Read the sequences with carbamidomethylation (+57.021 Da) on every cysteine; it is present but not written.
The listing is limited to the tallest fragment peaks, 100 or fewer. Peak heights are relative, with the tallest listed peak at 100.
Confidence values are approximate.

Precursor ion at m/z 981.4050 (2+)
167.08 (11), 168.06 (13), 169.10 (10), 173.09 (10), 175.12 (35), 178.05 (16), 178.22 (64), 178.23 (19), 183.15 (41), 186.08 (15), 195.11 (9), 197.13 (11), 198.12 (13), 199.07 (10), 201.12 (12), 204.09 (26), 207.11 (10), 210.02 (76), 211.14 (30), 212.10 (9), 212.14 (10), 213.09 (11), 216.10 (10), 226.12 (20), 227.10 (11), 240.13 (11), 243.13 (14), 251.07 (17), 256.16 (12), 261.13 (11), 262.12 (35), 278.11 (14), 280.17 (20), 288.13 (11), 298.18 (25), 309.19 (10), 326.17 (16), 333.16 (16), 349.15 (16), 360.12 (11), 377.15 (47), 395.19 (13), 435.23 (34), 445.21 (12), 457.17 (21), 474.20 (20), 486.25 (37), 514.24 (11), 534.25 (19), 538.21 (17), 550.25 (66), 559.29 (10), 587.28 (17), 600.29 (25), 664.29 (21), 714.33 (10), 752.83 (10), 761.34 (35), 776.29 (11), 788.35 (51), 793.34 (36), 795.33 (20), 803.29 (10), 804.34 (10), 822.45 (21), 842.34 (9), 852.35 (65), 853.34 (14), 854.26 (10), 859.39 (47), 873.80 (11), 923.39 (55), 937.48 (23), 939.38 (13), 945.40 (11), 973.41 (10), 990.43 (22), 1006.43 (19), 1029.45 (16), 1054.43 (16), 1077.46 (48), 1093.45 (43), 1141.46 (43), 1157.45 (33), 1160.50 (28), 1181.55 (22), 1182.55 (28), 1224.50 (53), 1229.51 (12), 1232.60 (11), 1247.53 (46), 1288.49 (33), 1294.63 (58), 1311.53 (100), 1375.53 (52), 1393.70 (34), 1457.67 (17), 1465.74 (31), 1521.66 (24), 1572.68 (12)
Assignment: FNDPLSM(+15.99)SMAGMNPMM(+15.99)R [0.50]; FNDPLSM(+15.99)SMAGMNPM(+15.99)MR [0.45]
The doubt is over which residue is modified.
Neutral mass: 1960.795 Da
Fragment ions under the best match: y12-CH4SO = 1311.53 | y4 = 550.25 | y7 = 852.35 | y8 = 923.39 | y11-CH4SO = 1224.50 | y12 = 1375.53 | y7-CH4SO = 788.35 | y10-CH4SO = 1077.46 | y8-CH4SO = 859.39 | b3 = 377.15 | y10 = 1141.46 | y4-CH4SO = 486.25 | y14++ = 793.34 | y14-CH4SO++ = 761.34 | b2 = 262.12 | y1 = 175.12 | y11 = 1288.49 | int(PLS) = 298.18 | y5-CH4SO = 600.29 | y14-CH4SO = 1521.66 | y9-CH4SO = 990.43 | b4-NH3 = 457.17 | y5 = 664.29 | b4 = 474.20 | int(PLS-H2O) = 280.17 | y6 = 795.33 | b5 = 587.28 | int(DPL) = 326.17 | a3 = 349.15 | y9 = 1054.43 | int(PLSM(+15.99)) = 445.21 | b3-NH3 = 360.12 | a5 = 559.29 | y15-NH3++ = 842.34

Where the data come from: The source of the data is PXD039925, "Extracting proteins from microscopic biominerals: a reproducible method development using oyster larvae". Sample species: Magallana hongkongensis. Recorded for this sample: material: larval shell; time: larva. Digested with trypsin. Acquisition: HCD on Orbitrap Fusion Lumos.